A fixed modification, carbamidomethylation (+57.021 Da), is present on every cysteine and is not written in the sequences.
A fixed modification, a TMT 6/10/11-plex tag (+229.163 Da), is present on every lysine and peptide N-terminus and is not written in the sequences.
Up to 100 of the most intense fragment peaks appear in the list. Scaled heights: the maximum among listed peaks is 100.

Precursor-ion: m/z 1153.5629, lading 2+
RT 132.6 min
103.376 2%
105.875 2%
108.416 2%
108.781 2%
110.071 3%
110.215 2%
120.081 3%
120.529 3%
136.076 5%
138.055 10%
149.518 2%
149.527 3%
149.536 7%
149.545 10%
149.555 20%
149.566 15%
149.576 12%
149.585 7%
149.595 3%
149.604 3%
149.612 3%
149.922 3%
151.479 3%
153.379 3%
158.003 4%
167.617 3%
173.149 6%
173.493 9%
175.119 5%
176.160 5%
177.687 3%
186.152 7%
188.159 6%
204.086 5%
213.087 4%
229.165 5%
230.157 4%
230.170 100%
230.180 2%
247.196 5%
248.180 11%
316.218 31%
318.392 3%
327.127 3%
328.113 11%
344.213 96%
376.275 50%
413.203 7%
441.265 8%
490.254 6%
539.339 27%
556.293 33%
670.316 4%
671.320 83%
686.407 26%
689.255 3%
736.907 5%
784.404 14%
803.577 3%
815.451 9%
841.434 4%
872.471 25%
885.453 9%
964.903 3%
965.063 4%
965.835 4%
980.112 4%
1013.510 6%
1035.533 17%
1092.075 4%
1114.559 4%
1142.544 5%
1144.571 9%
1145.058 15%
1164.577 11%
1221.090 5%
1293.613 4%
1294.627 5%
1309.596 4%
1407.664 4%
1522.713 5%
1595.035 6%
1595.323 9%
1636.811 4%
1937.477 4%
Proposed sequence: NPDDITQEEYGEFYK (firm, 99%)
PTMs: only the fixed ones
Matched intensity: 67%
Bonds covered: 14 of 14
Observed mass: 2305.111 Da
Order not shown by the fragments: none
Marked peaks:
* 120.081 = immonium F
* 136.076 = immonium Y
* 213.087 = internal PD
* 230.170 = intact tag
* 316.218 = a1
* 328.113 = internal PDD
* 344.213 = b1
* 376.275 = y1
* 441.265 = b2
* 539.339 = y2
* 556.293 = b3
* 671.320 = b4
* 686.407 = y3
* 784.404 = b5
* 815.451 = y4
* 872.471 = y5
* 885.453 = b6
* 1013.510 = b7
* 1035.533 = y6
* 1114.559 = a8
* 1142.544 = b8
* 1145.058 = precursor-NH3^2
* 1164.577 = y7
* 1293.613 = y8
* 1294.627 = y8+i
* 1522.713 = y10

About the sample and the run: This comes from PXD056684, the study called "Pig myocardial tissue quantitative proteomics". The specimen is from Sus scrofa domesticus. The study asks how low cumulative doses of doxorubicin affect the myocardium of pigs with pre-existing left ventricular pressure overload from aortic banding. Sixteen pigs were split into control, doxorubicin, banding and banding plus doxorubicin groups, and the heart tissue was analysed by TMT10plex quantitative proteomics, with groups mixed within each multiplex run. Conditions of this sample: strain: Large White; material: myocardial tissue. The protease used was trypsin. MS2 spectra: HCD, acquired on Orbitrap Fusion.